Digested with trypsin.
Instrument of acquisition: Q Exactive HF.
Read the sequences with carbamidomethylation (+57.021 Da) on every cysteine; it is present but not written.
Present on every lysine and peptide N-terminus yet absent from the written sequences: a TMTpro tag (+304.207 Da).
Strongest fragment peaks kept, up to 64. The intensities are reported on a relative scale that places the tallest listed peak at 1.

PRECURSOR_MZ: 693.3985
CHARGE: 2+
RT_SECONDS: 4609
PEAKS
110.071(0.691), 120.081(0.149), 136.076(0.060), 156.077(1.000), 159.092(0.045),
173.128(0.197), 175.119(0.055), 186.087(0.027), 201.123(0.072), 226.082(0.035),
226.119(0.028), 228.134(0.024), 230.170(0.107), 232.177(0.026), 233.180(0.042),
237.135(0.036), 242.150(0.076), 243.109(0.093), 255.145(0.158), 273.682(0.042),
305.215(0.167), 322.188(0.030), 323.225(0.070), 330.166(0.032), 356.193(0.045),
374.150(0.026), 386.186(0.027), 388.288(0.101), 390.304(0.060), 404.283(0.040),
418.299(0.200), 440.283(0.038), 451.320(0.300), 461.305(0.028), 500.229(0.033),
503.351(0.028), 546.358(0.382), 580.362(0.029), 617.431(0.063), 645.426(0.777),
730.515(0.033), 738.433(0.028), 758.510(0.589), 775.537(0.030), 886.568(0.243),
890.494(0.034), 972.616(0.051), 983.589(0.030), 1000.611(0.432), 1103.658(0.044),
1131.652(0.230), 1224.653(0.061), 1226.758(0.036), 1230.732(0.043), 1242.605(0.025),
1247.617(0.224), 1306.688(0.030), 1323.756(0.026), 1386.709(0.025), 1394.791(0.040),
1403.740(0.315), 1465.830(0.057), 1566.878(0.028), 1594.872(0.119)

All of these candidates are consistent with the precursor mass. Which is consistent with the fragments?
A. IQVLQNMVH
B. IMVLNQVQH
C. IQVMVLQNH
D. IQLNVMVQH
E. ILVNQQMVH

A fits best.

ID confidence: 99%
Identified fragments:
mz,ion
110.071,H immonium
156.077,y1
228.134,internal-QV
237.135,y2-H2O
242.150,internal-LQ
243.109,internal-QN
255.145,y2
305.215,tag ion
356.193,internal-LQN
374.150,internal-QNM
386.186,y3
390.304,a1
418.299,b1
500.229,y4
546.358,b2
617.431,a3
645.426,b3
730.515,a4
758.510,b4
886.568,b5
972.616,a6
983.589,b6-NH3
1000.611,b6
1103.658,a7
1131.652,b7